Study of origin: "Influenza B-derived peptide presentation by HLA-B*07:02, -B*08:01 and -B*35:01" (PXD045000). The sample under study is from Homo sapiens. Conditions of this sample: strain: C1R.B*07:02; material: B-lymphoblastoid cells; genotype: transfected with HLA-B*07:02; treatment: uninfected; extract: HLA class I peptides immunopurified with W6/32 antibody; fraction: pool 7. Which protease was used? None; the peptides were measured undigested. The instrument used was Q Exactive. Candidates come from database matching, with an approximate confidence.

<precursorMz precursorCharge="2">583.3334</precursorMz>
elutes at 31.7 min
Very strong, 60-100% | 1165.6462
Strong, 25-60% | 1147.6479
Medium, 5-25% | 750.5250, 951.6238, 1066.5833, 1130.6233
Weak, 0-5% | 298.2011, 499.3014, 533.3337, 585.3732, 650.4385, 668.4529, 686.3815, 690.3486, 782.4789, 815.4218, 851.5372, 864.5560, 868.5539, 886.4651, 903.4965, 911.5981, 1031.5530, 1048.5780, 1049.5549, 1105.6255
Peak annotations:
* 1048.58 = b8
* 903.50 = b7-NH3
* 1031.55 = b8-NH3
Peptide: QPRRWPVQV
Estimated confidence: 0.60
Other contenders: another sequence or form (0.40)
Observed mass: 1164.652 Da